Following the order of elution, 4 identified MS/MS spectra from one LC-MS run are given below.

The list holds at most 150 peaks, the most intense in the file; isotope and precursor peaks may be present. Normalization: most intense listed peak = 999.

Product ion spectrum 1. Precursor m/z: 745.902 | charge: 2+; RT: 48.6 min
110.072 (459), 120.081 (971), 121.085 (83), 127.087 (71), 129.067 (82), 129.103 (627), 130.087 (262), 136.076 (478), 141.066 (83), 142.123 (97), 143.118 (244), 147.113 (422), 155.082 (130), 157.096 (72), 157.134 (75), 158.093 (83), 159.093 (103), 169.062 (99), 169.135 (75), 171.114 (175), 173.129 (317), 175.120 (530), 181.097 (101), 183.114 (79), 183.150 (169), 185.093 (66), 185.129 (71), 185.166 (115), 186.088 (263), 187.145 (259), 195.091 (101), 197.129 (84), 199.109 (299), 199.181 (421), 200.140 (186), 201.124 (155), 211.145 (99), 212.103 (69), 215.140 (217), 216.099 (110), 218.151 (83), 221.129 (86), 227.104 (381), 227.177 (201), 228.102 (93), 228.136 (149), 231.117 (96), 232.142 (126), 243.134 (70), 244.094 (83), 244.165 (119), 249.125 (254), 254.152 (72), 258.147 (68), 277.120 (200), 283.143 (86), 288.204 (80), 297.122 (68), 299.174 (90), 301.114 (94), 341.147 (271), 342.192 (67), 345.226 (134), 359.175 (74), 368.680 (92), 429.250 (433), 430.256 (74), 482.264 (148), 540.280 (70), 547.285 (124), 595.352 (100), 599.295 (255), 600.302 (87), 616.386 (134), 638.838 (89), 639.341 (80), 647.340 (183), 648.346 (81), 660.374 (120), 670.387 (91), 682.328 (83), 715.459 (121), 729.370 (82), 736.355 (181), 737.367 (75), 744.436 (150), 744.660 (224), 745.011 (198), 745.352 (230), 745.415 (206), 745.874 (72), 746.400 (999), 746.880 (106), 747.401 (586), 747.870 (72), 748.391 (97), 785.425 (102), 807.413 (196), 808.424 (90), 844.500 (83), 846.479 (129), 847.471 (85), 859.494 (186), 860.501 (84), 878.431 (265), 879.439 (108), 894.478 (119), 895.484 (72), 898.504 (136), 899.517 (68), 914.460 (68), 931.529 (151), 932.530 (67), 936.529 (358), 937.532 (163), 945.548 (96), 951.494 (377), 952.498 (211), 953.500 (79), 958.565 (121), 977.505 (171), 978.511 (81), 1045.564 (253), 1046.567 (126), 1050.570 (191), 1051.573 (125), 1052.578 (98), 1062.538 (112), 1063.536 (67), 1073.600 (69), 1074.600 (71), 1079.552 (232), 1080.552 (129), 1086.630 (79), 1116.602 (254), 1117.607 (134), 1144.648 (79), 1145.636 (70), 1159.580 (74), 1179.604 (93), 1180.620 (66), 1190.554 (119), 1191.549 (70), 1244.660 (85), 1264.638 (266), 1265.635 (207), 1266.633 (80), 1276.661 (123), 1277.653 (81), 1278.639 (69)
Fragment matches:
- y1-H2O, 129.103
- y1-NH3, 130.087
- imm Y, 136.076
- y1, 147.113
- a2, 187.145
- b2-H2O, 197.129
- y2-H2O, 200.140
- y2-NH3, 201.124
- b2, 215.140
- y2, 218.151
- y4, 482.264
- y5, 595.352
- y11^2+, 638.838
- y11^2+ iso1, 639.341
- y8, 936.529
- y8 iso1, 937.532
- y9, 1050.570
- y9 iso1, 1051.573
- y9 iso2, 1052.578
- y10, 1179.604
- y11, 1276.661
Candidate sequences:
#1 ITPENPMLITYAK	0.99
Chemical formula: C68H111N15O20S
Share of listed intensity explained: 18%
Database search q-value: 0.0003
Measured neutral mass: 1489.789 Da

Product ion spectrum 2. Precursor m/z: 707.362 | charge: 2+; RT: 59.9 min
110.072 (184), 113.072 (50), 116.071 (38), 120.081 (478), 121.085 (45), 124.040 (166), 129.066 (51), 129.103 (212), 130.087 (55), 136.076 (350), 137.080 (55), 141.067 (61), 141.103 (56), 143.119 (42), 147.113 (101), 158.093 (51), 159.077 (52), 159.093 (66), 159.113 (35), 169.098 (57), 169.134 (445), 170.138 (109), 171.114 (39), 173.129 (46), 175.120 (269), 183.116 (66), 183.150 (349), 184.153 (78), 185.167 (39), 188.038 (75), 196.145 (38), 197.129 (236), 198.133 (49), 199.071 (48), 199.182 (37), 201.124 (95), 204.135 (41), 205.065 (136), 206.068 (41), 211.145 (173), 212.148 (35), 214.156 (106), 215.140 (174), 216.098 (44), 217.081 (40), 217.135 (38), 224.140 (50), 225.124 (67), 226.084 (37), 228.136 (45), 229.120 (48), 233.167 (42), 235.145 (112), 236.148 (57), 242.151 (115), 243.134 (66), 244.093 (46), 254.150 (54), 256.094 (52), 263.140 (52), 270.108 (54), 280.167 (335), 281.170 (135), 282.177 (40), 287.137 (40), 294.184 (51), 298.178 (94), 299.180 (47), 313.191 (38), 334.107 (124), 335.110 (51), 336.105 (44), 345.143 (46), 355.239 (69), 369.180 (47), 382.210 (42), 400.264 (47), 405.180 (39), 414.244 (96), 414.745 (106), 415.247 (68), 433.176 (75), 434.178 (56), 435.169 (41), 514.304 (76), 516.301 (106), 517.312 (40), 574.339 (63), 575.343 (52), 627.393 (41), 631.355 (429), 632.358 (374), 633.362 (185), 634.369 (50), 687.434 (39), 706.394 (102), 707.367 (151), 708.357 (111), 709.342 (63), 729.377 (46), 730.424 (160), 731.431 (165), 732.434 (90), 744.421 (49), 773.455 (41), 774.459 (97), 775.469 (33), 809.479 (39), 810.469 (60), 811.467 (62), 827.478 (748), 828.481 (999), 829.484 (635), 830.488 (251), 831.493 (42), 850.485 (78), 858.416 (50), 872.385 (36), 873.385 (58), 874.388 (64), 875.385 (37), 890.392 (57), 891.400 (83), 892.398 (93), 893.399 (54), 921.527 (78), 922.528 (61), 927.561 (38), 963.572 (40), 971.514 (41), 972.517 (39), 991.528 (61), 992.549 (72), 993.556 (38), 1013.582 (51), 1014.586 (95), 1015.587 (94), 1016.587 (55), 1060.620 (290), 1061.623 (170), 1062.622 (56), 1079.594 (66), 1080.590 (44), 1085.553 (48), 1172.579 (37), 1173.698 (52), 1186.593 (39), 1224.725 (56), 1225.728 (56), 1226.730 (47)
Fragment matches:
- imm F, 120.081
- imm F iso1, 121.085
- imm Y, 136.076
- imm Y iso1, 137.080
- y1-NH3, 158.093
- y1, 175.120
- b2, 228.136
- prec^2+, 707.367
- y5, 729.377
- y6, 858.416
- y7, 971.514
- y7 iso1, 972.517
- y8, 1085.553
- y9, 1186.593
Candidate sequences:
#1 INTNLEYFFPR	0.90
Chemical formula: C67H96N16O18
Share of listed intensity explained: 11%
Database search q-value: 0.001
Measured neutral mass: 1412.709 Da

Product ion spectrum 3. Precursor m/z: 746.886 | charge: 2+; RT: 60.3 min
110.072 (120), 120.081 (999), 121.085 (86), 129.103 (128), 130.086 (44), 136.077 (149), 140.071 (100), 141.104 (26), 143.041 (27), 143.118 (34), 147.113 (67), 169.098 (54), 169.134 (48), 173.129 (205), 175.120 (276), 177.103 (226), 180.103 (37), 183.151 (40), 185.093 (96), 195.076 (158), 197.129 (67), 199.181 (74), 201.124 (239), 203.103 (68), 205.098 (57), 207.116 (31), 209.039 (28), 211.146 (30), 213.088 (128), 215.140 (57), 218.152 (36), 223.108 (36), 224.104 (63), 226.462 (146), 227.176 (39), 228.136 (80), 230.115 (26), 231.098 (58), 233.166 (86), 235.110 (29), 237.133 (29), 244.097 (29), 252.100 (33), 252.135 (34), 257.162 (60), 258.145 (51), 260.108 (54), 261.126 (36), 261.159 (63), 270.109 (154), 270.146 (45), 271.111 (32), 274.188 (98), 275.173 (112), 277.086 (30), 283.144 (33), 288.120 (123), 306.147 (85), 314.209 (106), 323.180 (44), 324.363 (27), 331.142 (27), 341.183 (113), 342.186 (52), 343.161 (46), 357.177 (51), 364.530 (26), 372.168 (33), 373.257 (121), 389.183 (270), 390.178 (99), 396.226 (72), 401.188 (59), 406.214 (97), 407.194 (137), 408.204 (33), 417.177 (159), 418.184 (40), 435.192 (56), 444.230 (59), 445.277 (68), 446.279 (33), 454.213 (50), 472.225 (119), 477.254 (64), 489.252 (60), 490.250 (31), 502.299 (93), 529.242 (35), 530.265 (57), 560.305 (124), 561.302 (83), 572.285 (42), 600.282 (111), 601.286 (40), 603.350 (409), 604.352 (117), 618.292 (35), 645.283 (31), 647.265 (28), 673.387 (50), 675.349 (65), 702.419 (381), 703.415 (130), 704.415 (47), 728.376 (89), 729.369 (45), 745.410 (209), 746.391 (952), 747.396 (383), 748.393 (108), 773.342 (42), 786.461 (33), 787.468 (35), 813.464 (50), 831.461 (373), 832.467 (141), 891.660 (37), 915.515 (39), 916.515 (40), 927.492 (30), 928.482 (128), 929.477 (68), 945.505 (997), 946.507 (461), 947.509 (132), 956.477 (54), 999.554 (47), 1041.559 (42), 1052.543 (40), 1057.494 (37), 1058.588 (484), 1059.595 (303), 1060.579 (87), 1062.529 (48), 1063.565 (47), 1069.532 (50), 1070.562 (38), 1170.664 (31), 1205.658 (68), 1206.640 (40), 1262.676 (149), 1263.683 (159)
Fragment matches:
- imm F, 120.081
- imm F iso1, 121.085
- VT-CO internal, 173.129
- y1, 175.120
- GF-CO internal, 177.103
- VT internal, 201.124
- a2, 203.103
- GF internal, 205.098
- b2-H2O, 213.088
- LN internal, 228.136
- b2, 231.098
- FL-CO internal, 233.166
- y2-NH3, 257.162
- FL internal, 261.159
- b3-H2O, 270.109
- b3-H2O iso1, 271.111
- y2, 274.188
- b3, 288.120
- TGF internal, 306.147
- NEV internal, 343.161
- LNE internal, 357.177
- y3, 373.257
- a4, 407.194
- b4-H2O, 417.177
- b4-H2O iso1, 418.184
- b4, 435.192
- y4, 502.299
- b5-H2O, 530.265
- y5, 603.350
- y5 iso1, 604.352
- y6, 702.419
- b7-H2O, 773.342
- y7, 831.461
- y7 iso1, 832.467
- y8-H2O, 927.492
- y8-NH3, 928.482
- y8-NH3 iso1, 929.477
- y8, 945.505
- y8 iso1, 946.507
- y8 iso2, 947.509
- y9-NH3, 1041.559
- y9, 1058.588
- y9 iso1, 1059.595
- y10, 1205.658
- y11, 1262.676
- y11 iso1, 1263.683
Candidate sequences:
#1 ETGFLNEVTEVVR	0.99
Chemical formula: C65H105N17O23
Share of listed intensity explained: 54%
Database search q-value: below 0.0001
Measured neutral mass: 1491.757 Da

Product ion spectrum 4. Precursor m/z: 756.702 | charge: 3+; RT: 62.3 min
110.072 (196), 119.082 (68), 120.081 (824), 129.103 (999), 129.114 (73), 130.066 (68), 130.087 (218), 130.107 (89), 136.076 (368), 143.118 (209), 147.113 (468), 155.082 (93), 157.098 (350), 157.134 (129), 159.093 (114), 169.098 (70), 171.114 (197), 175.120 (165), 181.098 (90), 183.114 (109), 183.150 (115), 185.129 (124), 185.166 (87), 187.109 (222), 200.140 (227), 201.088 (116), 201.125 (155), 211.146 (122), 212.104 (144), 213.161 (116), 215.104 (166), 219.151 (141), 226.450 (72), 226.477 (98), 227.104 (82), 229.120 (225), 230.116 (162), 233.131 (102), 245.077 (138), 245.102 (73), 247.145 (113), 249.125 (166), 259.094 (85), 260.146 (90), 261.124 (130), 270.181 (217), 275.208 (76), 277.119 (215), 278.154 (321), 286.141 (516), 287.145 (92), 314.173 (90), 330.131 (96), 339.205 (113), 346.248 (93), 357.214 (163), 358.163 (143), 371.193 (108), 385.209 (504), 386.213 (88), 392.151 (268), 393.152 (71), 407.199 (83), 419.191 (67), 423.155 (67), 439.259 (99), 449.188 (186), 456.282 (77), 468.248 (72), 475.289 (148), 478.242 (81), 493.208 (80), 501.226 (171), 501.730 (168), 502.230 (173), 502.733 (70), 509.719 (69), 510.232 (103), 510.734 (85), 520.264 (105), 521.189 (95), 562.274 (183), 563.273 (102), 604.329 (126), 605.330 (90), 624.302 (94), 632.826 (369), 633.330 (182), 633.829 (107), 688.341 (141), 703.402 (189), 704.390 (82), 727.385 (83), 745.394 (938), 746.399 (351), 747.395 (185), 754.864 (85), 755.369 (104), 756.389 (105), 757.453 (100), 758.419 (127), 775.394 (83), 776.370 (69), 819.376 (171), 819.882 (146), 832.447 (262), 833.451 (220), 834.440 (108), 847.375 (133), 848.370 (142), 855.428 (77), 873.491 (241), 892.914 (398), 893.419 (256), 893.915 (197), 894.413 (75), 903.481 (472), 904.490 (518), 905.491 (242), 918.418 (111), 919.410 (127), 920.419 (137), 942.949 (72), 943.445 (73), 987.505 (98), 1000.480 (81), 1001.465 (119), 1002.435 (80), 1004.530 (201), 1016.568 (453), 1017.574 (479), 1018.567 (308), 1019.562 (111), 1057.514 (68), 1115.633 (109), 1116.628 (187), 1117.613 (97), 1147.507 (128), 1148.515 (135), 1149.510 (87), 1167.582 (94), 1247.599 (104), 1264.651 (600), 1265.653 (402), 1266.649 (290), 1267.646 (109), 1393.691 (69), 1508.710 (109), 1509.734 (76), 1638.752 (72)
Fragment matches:
- imm F, 120.081
- a2, 129.103
- y1-NH3, 130.087
- imm Y, 136.076
- GL-CO internal, 143.118
- y1, 147.113
- PG internal, 155.082
- b2, 157.098
- LA-CO internal, 157.134
- GL internal, 171.114
- LA internal, 185.129
- DV-CO internal, 187.109
- AE internal, 201.088
- LD-CO internal, 201.125
- DV internal, 215.104
- VF-CO internal, 219.151
- EP internal, 227.104
- LD internal, 229.120
- ED internal, 245.077
- VF internal, 247.145
- FE-CO internal, 249.125
- y2-H2O, 260.146
- y2-NH3, 261.124
- b3, 270.181
- FE internal, 277.119
- y2, 278.154
- GLD internal, 286.141
- GLD internal iso1, 287.145
- LAE internal, 314.173
- PGLA internal, 339.205
- a4, 357.214
- GLAE internal, 371.193
- b4, 385.209
- b4 iso1, 386.213
- y3, 407.199
- PGLAE internal, 468.248
- y4, 478.242
- PYMK internal, 520.264
- FEDE internal, 521.189
- y11^2+, 632.826
- y11^2+ iso1, 633.330
- y11^2+ iso2, 633.829
- y12-H2O^2+, 688.341
- y7-H2O, 727.385
- y7, 745.394
- y7 iso1, 746.399
- y13^2+, 754.864
- y13^2+ iso1, 755.369
- y14^2+, 819.376
- y14^2+ iso1, 819.882
- y8, 873.491
- y15^2+, 892.914
- y15^2+ iso1, 893.419
- y15^2+ iso2, 893.915
- y15^2+ iso3, 894.413
- y9-NH3, 987.505
- y9, 1004.530
- y10, 1167.582
- y11-NH3, 1247.599
- y11, 1264.651
- y11 iso1, 1265.653
- y11 iso2, 1266.649
- y11 iso3, 1267.646
- y12, 1393.691
- y13, 1508.710
Candidate sequences:
#1 VGLDVFEDEPYMKPGLAEMK	0.99
Chemical formula: C102H158N22O32S2
Share of listed intensity explained: 56%
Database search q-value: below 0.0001
Measured neutral mass: 2267.084 Da

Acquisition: Cleavage enzyme: trypsin. MS2 fragmentation method: HCD.